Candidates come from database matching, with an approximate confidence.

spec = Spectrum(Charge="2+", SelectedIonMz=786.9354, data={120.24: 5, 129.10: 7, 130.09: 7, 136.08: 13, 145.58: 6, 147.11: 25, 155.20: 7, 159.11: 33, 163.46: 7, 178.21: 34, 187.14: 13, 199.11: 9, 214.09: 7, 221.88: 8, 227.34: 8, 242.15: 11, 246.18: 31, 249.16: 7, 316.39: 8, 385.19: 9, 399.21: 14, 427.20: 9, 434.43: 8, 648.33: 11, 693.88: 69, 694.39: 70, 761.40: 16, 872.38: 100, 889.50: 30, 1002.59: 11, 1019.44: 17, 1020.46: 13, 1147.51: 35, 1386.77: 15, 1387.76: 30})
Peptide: SVPTWLKLTADDVK 99%
Elemental formula: C72H117N17O22 | Share of listed intensity explained: 36% | Cleavages seen: 6 of 13 | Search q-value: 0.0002 | Order not fixed by the main ion series: S1-V2, P3-W5, L8-D12
Fragment annotation: y12++ 693.88; a2+ 159.11; y2+ 246.18; y8+ 889.50; y1+ 147.11; y7+ 761.40; y12+ 1386.77; y9+ 1002.59; int. PTW 385.19; y1-H2O+ 129.10; y1-NH3+ 130.09

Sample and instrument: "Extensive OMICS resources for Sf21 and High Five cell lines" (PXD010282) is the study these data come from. Organisms in this study: Spodoptera frugiperda and Trichoplusia ni. Conditions of this sample: strain: High Five; material: cells; extract: tryptic peptides, high pH reversed-phase prefractionated; method: MaxQuant Andromeda peak list, HCD FTMS. Enzyme used for proteolysis: trypsin. Peaks come from MaxQuant's processed lists, in which most multiply charged fragments are given as 1+.